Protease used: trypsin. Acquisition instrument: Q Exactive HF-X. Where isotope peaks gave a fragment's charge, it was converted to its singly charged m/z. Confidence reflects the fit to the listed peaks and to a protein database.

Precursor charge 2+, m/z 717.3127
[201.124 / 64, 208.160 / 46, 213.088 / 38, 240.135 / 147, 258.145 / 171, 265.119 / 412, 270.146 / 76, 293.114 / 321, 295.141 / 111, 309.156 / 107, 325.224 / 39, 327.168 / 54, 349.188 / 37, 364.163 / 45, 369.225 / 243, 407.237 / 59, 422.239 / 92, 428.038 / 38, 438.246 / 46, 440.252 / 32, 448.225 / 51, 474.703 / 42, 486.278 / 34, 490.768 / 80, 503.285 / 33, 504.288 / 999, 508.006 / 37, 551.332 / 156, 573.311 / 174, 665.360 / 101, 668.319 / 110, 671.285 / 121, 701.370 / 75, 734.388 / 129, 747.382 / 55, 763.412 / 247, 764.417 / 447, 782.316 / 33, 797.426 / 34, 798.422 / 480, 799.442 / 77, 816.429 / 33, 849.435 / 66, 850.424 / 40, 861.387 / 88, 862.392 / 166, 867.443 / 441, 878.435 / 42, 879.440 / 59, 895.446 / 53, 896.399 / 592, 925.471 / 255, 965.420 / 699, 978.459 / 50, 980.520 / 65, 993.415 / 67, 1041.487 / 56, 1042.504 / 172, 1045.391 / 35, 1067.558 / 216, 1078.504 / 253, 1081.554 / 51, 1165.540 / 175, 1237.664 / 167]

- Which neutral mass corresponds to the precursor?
  1432.611 Da, where the mass equals 2 times (m/z − 1.00728).

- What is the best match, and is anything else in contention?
  GLSLS(ph)PQS(ph)PPER(+6) (99%)

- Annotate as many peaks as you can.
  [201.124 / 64 [int(LS)], 208.160 / 46 [none], 213.088 / 38 [none], 240.135 / 147 [b(3)-H2O+], 258.145 / 171 [b(3)+], 265.119 / 412 [none], 270.146 / 76 [none], 293.114 / 321 [none], 295.141 / 111 [none], 309.156 / 107 [none], 325.224 / 39 [none], 327.168 / 54 [none], 349.188 / 37 [none], 364.163 / 45 [none], 369.225 / 243 [none], 407.237 / 59 [y(3)+], 422.239 / 92 [none], 428.038 / 38 [none], 438.246 / 46 [none], 440.252 / 32 [b(5)-H3PO4+], 448.225 / 51 [none], 474.703 / 42 [none], 486.278 / 34 [y(4)-H2O+], 490.768 / 80 [none], 503.285 / 33 [none], 504.288 / 999 [y(4)+], 508.006 / 37 [none], 551.332 / 156 [none], 573.311 / 174 [y(5)-H3PO4+], 665.360 / 101 [b(7)-H3PO4+], 668.319 / 110 [precursor-H3PO4++], 671.285 / 121 [y(5)+], 701.370 / 75 [y(6)-H3PO4+], 734.388 / 129 [none], 747.382 / 55 [none], 763.412 / 247 [none], 764.417 / 447 [none], 782.316 / 33 [y(6)-NH3+], 797.426 / 34 [none], 798.422 / 480 [y(7)-H3PO4+], 799.442 / 77 [none], 816.429 / 33 [none], 849.435 / 66 [none], 850.424 / 40 [none], 861.387 / 88 [none], 862.392 / 166 [none], 867.443 / 441 [none], 878.435 / 42 [none], 879.440 / 59 [none], 895.446 / 53 [none], 896.399 / 592 [y(7)+], 925.471 / 255 [none], 965.420 / 699 [y(8)-H3PO4+], 978.459 / 50 [none], 980.520 / 65 [none], 993.415 / 67 [none], 1041.487 / 56 [none], 1042.504 / 172 [none], 1045.391 / 35 [y(8)-H2O+], 1067.558 / 216 [none], 1078.504 / 253 [y(9)-H3PO4+], 1081.554 / 51 [none], 1165.540 / 175 [y(10)-H3PO4+], 1237.664 / 167 [none]]

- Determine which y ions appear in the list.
  y3, y4, y5 and y7.